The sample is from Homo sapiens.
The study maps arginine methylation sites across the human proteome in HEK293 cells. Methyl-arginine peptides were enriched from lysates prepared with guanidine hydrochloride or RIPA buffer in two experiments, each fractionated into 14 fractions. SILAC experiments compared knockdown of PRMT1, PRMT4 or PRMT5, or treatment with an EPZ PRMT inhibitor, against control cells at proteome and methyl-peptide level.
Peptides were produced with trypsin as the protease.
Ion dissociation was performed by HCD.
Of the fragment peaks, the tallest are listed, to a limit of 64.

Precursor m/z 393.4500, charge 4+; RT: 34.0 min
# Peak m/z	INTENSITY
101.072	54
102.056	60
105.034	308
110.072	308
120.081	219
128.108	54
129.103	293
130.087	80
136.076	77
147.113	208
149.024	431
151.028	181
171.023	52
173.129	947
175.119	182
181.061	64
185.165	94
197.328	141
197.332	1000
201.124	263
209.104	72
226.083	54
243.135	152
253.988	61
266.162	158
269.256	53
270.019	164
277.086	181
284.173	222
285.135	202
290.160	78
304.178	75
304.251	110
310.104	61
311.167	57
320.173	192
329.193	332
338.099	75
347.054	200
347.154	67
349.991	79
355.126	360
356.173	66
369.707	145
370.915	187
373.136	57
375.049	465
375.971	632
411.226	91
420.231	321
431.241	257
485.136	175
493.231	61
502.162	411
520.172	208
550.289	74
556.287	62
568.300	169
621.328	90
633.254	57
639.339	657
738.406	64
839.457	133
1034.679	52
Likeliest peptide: ENEM(+15.99)LVTVAHFHK (confidence 99%)
Mods: oxidation on M4
Monoisotopic mass: 1569.7610 Da
Precursor mass error: +6.3 ppm
Explained intensity: 40%
Protein's organism: Homo sapiens
Neutral mass: 1569.771 Da
Order not shown by the fragments: E1-E3
What each peak is:
* 147.113 = y1
* 284.173 = y2
* 431.241 = y3
* 568.300 = y4
* 639.339 = y5
* 320.173 = y5^2+
* 738.406 = y6
* 369.707 = y6^2+
* 839.457 = y7
* 420.231 = y7^2+
* 373.136 = b3
* 520.172 = b4
* 633.254 = b5
* 129.103 = y1-18
* 130.087 = y1-17
* 266.162 = y2-18
* 550.289 = y4-18
* 411.226 = y7-18^2+
* 226.083 = b2-18
* 355.126 = b3-18
* 502.162 = b4-18
* 102.056 = a1
* 356.173 = internal AHF
* 493.231 = internal AHFH
* 110.072 = immonium H
* 120.081 = immonium F